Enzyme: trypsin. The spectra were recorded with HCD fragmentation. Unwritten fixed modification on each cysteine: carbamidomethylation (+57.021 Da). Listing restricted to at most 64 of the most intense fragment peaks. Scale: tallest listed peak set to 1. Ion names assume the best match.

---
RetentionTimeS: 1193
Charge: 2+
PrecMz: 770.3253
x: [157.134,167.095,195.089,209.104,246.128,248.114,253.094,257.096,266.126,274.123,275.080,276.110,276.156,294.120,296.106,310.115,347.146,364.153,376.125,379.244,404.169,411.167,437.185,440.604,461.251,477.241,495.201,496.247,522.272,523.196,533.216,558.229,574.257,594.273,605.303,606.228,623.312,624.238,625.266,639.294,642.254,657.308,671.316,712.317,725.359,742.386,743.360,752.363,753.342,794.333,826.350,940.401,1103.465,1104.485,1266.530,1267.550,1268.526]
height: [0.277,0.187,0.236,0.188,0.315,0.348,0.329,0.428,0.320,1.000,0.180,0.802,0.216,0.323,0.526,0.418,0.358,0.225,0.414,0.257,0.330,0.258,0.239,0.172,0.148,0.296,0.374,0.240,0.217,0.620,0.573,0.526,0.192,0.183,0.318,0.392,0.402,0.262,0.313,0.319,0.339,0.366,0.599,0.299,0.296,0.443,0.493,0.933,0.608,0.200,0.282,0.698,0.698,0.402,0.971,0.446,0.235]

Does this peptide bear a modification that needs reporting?
None to report.

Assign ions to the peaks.
276.16 = y2 | 712.32 = y6 | 940.40 = y8 | 1103.47 = y9 | 1266.53 = y10 | 274.12 = b2 | 437.19 = b3 | 246.13 = a2

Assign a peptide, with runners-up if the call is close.
LCYYNNSEGYEK [99%]